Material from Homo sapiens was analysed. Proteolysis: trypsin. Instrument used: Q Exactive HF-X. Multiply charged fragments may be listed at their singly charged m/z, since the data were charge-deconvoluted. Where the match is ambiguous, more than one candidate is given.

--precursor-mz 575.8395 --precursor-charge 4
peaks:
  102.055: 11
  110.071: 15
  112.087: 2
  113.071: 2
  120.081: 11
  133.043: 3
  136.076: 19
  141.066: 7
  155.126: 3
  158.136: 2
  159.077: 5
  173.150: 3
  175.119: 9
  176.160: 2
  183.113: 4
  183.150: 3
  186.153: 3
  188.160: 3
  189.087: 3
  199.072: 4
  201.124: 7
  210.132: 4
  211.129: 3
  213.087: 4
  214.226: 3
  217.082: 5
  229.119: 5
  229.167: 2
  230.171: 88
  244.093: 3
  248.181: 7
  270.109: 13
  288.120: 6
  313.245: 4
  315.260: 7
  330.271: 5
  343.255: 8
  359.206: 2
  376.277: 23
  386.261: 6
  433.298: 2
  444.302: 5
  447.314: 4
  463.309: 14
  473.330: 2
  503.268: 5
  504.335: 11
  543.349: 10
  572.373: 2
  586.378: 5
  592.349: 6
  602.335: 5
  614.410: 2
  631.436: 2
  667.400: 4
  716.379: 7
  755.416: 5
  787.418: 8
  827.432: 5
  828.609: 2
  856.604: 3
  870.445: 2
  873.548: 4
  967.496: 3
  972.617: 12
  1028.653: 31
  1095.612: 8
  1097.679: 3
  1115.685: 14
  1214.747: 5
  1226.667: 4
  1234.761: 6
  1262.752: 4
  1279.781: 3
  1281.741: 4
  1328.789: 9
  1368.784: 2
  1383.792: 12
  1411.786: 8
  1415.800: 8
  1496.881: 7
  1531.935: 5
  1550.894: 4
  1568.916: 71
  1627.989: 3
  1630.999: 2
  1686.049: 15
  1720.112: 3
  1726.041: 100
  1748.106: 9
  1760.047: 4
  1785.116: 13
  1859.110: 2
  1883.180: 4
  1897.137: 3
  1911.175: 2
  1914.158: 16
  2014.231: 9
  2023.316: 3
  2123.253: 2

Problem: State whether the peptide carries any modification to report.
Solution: Yes, the peptide is modified: a TMT 6/10/11-plex tag on K7 and a TMT 6/10/11-plex tag on K16.

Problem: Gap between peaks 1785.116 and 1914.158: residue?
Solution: gap=129.042; residue=glutamate (E); residue mass=129.043

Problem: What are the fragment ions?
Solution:
mz,ion
230.171,cleaved tag
1914.158,y(13)
1686.049,y(11)
1785.116,y(12)
270.109,b(3)-H2O
972.617,y(7)
102.055,E immonium
543.349,y(8)^2+
1328.789,y(10)
175.119,y(1)
141.066,b(2)-H2O
288.120,b(3)
1214.747,y(9)
159.077,b(2)
873.548,y(6)
1897.137,y(13)-NH3
572.373,y(3)-NH3
112.087,R-NH3 immonium

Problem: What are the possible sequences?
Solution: ASEVEVK[TMT6plex]NEIVANVGK[TMT6plex]R
ID confidence: 99%

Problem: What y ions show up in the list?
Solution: y1, y6, y7, y8, y9, y10, y11, y12 and y13.

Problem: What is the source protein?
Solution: Leucine-rich repeat flightless-interacting protein 1 (LRRFIP1, Q32MZ4), residues 299 to 315.